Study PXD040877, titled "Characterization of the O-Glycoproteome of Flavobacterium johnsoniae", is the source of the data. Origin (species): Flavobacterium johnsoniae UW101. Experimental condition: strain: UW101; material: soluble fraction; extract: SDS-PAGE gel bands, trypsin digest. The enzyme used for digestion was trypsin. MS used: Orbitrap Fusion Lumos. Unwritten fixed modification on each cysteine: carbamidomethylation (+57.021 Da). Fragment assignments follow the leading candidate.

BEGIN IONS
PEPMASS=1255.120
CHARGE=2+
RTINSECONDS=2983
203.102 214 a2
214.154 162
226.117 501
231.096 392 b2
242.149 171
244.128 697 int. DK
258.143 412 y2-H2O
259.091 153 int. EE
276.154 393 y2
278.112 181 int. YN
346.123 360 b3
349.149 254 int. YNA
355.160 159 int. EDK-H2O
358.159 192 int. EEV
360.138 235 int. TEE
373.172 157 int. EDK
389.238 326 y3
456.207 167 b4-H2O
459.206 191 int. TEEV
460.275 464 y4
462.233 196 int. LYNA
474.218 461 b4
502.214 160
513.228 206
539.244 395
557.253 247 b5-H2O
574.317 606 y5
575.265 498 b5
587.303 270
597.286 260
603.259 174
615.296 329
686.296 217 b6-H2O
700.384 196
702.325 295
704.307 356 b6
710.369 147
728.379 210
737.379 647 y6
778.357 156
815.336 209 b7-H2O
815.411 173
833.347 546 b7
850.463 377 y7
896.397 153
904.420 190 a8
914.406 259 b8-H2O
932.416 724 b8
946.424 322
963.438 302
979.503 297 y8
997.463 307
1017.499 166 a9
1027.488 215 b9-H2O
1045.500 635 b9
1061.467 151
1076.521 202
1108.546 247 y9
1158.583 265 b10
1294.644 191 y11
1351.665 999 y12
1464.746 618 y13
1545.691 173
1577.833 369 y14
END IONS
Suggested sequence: TEDKTEEVIIGSVEELYNAIEK 99%
Modified residues: none; Share of listed intensity explained: 73%; Bonds covered: 18 of 21; Protein's organism: Flavobacterium johnsoniae; Residues the ladder does not order: T1-E2, S12-V13, E21-K22